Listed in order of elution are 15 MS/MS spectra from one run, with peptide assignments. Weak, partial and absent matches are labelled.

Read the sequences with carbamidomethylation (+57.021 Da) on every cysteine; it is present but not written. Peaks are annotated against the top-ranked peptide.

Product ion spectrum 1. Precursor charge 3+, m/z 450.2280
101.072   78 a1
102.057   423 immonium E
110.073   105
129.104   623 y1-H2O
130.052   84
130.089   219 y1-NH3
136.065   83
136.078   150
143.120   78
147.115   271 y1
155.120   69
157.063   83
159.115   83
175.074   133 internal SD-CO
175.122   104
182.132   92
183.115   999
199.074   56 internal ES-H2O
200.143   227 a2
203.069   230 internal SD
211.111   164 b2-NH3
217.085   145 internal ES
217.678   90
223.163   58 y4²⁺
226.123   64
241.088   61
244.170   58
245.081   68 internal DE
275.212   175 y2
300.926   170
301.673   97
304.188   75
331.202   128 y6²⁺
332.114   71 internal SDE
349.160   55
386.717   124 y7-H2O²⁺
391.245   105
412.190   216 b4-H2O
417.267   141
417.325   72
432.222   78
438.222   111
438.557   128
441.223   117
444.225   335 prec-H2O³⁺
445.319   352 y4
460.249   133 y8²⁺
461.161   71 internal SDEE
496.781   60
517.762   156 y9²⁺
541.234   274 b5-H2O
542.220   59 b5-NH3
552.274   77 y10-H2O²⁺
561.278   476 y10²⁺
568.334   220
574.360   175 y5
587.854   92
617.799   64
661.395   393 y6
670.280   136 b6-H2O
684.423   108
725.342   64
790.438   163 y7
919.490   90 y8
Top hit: QVSDEESEGLKK (prob. 0.99)
Error: +7.7 ppm | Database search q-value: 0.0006

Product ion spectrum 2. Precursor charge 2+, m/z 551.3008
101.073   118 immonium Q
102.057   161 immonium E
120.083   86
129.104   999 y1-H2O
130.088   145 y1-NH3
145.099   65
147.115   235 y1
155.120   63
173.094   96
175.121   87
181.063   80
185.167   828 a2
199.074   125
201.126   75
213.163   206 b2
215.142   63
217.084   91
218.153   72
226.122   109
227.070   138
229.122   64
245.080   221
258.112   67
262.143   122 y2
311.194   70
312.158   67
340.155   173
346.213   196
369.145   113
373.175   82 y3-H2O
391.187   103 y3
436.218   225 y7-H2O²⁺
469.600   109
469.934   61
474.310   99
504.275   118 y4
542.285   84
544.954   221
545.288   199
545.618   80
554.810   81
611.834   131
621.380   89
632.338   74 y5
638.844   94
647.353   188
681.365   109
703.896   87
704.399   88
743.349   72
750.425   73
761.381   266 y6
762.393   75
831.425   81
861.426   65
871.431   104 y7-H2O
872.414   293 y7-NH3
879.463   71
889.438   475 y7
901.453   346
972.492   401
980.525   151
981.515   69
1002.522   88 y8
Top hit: VIQEQIEDK (prob. 0.90)
Error: +14.2 ppm

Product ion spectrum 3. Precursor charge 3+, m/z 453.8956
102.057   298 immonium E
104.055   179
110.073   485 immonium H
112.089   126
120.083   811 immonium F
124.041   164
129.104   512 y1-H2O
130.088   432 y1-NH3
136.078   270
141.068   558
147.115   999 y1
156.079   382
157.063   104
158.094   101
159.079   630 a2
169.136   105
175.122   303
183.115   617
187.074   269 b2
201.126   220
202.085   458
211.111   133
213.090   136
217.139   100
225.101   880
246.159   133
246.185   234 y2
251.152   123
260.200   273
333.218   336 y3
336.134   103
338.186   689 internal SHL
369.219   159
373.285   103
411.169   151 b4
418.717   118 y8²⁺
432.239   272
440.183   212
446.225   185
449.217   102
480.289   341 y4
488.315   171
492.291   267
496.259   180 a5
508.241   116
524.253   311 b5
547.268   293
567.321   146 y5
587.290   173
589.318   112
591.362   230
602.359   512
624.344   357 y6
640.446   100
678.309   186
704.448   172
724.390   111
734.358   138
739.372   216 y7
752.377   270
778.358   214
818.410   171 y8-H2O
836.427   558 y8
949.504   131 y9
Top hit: GESHLPDGSFSVK (prob. 0.99)
Error: +13.5 ppm | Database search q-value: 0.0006

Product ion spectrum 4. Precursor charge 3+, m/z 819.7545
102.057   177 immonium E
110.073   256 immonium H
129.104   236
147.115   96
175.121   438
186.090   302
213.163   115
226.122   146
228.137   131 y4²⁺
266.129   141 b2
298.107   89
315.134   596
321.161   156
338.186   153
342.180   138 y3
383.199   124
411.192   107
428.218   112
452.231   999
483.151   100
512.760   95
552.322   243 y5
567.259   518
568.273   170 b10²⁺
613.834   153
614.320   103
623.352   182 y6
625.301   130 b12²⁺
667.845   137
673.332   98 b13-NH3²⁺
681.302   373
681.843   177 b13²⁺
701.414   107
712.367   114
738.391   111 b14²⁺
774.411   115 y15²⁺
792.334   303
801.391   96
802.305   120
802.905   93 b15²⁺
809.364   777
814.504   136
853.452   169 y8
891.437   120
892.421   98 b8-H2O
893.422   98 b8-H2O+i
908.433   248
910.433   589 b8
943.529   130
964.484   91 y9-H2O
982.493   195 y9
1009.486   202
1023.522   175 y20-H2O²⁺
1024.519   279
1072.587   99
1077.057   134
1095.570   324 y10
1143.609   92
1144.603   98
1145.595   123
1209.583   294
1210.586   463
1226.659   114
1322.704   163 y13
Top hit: HQKPSSMNPQGGILETEAPIHVS (prob. 0.99)
Error: +12.1 ppm | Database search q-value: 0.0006

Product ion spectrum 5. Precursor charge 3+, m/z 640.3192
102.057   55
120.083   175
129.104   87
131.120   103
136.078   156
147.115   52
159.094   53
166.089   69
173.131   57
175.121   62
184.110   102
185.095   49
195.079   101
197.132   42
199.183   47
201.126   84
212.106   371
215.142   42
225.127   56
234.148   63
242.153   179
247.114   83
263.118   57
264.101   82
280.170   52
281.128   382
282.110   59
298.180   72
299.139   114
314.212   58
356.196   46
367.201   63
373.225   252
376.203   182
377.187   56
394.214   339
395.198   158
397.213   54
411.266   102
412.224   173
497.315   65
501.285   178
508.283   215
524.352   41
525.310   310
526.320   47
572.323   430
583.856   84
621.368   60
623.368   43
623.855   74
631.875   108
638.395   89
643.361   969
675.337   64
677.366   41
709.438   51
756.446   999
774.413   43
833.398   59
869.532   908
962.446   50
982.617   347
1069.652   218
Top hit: no peptide assigned

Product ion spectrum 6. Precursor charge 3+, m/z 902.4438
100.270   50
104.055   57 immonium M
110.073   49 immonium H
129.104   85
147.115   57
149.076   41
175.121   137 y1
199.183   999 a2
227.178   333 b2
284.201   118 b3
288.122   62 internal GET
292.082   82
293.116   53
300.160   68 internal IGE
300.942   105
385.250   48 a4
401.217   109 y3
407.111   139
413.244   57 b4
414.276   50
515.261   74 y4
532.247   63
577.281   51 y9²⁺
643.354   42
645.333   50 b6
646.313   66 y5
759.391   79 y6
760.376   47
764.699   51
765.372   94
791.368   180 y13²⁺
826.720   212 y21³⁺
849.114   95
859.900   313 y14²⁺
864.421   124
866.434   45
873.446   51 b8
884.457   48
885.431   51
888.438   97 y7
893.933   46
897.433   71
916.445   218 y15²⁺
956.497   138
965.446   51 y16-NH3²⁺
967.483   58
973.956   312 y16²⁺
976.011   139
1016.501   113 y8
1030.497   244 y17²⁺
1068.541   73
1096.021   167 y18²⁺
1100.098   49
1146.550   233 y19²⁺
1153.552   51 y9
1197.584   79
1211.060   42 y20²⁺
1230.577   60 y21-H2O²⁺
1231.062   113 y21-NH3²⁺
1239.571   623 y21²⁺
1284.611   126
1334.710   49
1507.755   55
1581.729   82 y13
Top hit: LIGETMIDIHGQNEHQELMNPER at M+1 (prob. 0.99)
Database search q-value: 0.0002

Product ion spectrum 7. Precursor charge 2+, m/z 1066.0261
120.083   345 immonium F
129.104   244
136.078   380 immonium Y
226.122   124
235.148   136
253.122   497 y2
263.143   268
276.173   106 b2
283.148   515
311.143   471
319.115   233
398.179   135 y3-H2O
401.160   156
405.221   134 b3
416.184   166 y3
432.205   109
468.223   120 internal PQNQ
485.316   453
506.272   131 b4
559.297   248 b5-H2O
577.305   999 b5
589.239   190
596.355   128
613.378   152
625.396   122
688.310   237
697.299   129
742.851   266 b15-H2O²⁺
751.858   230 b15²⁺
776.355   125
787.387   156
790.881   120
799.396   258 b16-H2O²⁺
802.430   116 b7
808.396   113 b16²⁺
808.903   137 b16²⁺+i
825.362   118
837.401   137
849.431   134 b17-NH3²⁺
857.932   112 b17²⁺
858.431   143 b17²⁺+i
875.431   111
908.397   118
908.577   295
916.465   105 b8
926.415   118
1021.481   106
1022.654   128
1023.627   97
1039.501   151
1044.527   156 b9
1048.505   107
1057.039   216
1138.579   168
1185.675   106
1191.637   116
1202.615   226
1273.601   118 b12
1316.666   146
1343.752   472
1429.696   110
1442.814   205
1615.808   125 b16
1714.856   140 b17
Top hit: KFETAPQNQGGN(+0.98)GATIVYFS at M+1 (prob. 0.90)

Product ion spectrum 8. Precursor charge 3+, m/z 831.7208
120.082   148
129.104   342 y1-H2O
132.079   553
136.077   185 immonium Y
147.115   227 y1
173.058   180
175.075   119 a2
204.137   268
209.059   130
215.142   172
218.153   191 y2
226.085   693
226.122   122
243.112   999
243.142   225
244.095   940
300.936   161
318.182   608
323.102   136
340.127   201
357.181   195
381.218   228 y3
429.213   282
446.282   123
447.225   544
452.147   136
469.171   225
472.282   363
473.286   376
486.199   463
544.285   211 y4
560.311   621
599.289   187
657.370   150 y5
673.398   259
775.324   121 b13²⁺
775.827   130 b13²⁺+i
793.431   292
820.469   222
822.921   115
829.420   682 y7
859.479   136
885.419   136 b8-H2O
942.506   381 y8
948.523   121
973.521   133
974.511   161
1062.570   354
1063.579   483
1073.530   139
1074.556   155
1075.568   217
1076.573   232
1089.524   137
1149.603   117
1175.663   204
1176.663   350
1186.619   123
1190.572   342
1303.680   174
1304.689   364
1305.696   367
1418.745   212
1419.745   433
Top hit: DSSYLHTVCENNELGDIYYAK at M+2 (prob. 0.90)
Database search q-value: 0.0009

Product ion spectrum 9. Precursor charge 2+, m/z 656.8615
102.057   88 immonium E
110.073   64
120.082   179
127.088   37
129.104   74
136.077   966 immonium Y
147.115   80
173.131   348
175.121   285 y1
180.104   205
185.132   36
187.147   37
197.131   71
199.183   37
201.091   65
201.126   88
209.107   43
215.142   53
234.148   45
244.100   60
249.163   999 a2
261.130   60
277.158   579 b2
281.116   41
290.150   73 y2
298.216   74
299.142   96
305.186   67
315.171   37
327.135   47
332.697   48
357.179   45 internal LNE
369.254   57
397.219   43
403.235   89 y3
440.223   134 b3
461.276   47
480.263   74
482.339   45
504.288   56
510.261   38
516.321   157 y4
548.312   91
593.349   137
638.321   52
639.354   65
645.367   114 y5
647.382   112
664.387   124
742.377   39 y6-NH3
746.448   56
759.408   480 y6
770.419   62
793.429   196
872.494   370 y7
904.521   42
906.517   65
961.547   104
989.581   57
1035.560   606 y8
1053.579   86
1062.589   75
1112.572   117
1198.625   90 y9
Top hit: LYYLNELIDR at M+1 (prob. 0.99)
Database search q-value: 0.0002

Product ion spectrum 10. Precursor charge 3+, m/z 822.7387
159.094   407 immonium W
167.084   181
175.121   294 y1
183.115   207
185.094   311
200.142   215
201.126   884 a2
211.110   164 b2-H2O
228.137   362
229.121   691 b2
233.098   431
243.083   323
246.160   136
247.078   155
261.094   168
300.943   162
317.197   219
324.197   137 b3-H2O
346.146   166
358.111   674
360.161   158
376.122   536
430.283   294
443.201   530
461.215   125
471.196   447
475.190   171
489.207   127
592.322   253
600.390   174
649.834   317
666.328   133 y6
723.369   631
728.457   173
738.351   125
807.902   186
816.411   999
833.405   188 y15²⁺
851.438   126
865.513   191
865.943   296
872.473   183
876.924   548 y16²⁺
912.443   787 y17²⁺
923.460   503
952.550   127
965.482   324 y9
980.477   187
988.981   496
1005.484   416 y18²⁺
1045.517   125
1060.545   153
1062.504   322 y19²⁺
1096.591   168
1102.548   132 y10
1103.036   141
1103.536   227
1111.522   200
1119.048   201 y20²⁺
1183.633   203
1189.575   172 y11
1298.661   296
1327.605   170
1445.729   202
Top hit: EVLNWASSFLESHGLEGYAAER at M+1 (prob. 0.98)
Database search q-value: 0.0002

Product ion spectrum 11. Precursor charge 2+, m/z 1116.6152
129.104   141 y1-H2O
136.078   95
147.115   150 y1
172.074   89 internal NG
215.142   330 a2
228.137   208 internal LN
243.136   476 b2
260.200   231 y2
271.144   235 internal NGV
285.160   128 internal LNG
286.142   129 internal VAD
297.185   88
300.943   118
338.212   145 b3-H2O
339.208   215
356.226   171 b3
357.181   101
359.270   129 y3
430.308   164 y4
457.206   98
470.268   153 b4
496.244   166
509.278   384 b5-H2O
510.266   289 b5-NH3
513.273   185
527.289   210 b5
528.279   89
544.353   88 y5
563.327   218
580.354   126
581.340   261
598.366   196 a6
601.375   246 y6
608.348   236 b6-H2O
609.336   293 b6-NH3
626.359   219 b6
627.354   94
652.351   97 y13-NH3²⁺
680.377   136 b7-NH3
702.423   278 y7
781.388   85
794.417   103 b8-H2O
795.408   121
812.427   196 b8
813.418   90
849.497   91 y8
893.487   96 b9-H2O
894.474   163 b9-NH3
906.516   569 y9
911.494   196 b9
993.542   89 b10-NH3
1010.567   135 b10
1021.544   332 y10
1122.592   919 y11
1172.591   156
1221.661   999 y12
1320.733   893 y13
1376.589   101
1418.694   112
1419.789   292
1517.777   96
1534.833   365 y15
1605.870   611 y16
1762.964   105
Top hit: ELLNGVADVVVTDGFTGNAVLK at M+1 (prob. 0.99)
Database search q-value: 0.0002

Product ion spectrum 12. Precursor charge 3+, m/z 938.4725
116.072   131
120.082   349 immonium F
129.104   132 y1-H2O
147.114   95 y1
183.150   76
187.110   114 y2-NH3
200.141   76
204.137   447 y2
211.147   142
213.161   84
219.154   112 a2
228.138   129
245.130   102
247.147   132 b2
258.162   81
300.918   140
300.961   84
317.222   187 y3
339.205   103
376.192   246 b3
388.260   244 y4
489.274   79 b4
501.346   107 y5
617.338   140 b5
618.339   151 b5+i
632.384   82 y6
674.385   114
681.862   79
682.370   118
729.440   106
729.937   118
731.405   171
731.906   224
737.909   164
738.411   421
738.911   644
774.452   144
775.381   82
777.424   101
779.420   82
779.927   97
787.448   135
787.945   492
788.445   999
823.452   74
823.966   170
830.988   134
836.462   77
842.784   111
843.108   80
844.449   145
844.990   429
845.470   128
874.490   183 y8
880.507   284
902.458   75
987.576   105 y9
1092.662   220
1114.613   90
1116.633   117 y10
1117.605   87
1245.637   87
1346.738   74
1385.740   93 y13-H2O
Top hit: FVEIQGTGEEATFSAEELNQMLALGK at M+1 (prob. 0.98)
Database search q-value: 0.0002

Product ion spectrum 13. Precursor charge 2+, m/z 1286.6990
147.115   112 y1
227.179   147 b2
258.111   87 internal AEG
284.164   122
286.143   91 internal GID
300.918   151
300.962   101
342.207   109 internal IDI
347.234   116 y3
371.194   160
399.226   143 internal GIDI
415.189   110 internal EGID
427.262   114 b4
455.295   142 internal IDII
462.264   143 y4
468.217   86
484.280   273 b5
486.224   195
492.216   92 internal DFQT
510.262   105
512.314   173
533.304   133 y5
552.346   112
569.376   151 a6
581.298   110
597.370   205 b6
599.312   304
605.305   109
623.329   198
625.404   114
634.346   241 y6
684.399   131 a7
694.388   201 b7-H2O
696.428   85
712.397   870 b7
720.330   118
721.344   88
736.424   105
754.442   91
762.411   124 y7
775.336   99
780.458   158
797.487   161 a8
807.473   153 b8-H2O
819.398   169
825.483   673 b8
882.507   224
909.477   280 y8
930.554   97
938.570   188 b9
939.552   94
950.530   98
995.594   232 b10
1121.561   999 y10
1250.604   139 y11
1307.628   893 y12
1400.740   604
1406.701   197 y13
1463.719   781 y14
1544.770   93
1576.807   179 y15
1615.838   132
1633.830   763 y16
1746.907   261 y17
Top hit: LLAEGIDIIGLGVGEPDFQTADSIK at M+1 (prob. 0.99)
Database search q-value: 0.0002

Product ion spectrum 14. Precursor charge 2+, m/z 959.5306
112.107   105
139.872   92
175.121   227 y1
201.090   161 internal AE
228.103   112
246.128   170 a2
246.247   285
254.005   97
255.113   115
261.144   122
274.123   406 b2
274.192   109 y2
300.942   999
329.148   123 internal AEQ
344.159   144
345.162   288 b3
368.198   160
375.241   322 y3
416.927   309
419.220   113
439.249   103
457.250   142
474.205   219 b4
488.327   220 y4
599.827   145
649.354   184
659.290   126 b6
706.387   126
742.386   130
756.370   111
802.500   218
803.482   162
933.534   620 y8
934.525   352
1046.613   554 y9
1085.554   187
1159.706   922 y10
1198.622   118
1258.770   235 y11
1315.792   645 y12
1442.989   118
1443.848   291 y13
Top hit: SWAEQGVLLMNTVLTVR at M+1 (prob. 0.99)
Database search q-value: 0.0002

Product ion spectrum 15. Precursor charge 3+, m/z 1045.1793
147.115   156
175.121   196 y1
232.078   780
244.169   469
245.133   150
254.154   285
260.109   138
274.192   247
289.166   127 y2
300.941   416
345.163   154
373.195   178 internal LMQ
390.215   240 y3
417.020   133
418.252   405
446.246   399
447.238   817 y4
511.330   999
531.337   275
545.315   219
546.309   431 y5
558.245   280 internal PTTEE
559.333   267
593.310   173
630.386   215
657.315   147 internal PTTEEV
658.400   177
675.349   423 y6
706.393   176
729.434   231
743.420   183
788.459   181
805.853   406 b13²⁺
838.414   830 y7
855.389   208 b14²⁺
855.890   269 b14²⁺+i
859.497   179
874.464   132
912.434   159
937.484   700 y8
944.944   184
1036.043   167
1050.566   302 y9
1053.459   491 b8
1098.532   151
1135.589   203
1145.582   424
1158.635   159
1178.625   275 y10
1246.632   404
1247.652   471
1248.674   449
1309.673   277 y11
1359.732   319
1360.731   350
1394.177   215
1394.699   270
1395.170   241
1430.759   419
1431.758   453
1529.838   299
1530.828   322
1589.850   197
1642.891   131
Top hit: DNYRPEFMPTTEEVLMQLVYEVGTNR at M+2 (prob. 0.99)
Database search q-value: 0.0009

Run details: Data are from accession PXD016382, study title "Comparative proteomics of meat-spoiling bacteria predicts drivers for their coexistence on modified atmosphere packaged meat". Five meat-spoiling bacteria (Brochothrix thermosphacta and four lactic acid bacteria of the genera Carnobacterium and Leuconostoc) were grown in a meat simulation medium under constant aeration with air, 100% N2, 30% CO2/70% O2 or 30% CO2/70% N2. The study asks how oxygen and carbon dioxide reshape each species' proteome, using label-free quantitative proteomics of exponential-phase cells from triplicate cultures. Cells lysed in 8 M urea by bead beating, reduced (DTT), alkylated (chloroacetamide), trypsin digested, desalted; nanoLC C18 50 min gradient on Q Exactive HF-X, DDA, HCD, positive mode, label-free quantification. Sample conditions: material: bacterial cells; medium: meat simulation medium; time: exponential growth phase. The proteins were cleaved with trypsin. Peptides were fragmented with HCD and the spectra were recorded on Q Exactive HF-X.